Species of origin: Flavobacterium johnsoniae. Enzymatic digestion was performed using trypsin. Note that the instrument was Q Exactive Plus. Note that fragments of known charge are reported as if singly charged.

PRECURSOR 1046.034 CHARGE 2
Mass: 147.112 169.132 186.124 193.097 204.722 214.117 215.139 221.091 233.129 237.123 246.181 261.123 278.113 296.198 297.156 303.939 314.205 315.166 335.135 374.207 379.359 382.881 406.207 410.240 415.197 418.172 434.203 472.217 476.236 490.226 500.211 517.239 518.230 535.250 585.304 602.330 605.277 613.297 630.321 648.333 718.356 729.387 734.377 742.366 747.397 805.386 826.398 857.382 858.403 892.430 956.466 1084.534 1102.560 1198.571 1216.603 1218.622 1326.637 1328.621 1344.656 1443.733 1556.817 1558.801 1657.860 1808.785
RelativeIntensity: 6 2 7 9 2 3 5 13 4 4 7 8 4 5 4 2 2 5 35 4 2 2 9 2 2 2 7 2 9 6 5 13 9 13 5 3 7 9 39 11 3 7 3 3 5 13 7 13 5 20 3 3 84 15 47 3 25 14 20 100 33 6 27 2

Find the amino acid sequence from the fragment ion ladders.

The precursor at m/z 1046.034, charge 2+, has a neutral mass of 2090.053 Da.

y series, C-terminal end first, starting from the mass of water plus a proton (19.018):
y1 147.112: +128.094 = K
y2 246.181: +99.069 = V
y4 476.236: +230.055 = a mass that would fit D + D
y5 605.277: +129.041 = E
y6 718.356: +113.079 = L/I
y7 805.386: +87.030 = S
y8 892.430: +87.044 = S
y10 1102.560: +210.130 = a gap that could be L/I + P
y11 1216.603: +114.043 = N
y12 1344.656: +128.053 = Q
y13 1443.733: +99.077 = V
y14 1556.817: +113.084 = L/I
y15 1657.860: +101.043 = T
From the last y ion to the intact peptide (MH+): 433.20 = a stretch of undetermined residues

b ladder (N-terminus first), start = proton (1.007):
b2 221.091: +220.084 = a gap that could be G + Y
b3 335.135: +114.044 = N
b4 434.203: +99.068 = V
b5 535.250: +101.047 = T
b6 648.333: +113.083 = L/I
b7 747.397: +99.064 = V

That gives (220.084 Da)NVTLVQN(210.130 Da)SSLE(230.055 Da)VK; these steps do not settle the rest. Read L as L or I.

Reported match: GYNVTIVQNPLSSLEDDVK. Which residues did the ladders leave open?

GY weighs 220.085, for the gap of 220.084.
PL weighs 210.137, for the gap of 210.130.
DD weighs 230.054, for the gap of 230.055.
Its calculated mass is 2090.053 Da, and the precursor gives 2090.053.

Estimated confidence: confident, 99%
Fragment assignments: 147.112 y1, 186.124 int(NV-CO), 193.097 a2, 214.117 int(NV), 215.139 int(TI), 221.091 b2, 246.181 y2, 278.113 int(YN), 296.198 int(VTI-H2O), 297.156 int(NVT-H2O), 314.205 int(VTI), 315.166 int(NVT), 335.135 b3, 406.207 a4, 434.203 b4, 476.236 y4, 517.239 b5-H2O, 535.250 b5, 605.277 y5, 630.321 b6-H2O, 648.333 b6, 718.356 y6, 729.387 b7-H2O, 747.397 b7, 805.386 y7, 892.430 y8, 1102.560 y10, 1216.603 y11, 1326.637 y12-H2O, 1344.656 y12, 1443.733 y13, 1556.817 y14, 1657.860 y15